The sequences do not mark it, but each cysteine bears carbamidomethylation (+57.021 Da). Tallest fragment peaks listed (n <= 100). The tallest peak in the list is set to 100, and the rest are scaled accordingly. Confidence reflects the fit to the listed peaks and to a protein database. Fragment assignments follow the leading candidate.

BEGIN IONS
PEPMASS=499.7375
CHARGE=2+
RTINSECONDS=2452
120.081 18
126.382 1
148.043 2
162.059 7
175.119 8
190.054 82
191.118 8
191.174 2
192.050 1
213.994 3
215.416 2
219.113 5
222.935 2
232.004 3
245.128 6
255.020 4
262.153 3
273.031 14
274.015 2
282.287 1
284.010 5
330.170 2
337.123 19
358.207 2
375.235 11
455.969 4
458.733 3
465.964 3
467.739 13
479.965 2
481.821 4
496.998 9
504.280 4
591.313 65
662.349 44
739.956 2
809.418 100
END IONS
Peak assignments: 175.119 = y_1; 262.153 = y_2; 375.235 = y_3; 504.280 = y_4; 591.313 = y_5; 662.349 = y_6; 809.418 = y_7; 190.054 = b_1; 337.123 = b_2; 245.128 = y_2-NH3; 358.207 = y_3-NH3; 162.059 = a_1; 467.739 = prec-CH4SO^2; 191.118 = internal FA-CO; 219.113 = internal FA; 120.081 = imm(F)
Putative peptide: (+42.01)-M(+15.99)FASELSR
Estimated confidence: 0.99
Modified residues: acetylation on the N-terminus and oxidation on M1 | Molecular formula: C42H67N11O15S | Precursor mass error: +6.6 ppm | Backbone bonds with an ion: 7 of 7 | Protein match: TIMELESS-interacting protein (TIPIN, Q9BVW5) | Residues: 186-193 | Protein's organism: Homo sapiens

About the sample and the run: Material from Homo sapiens was analysed. How were the ions fragmented? By HCD.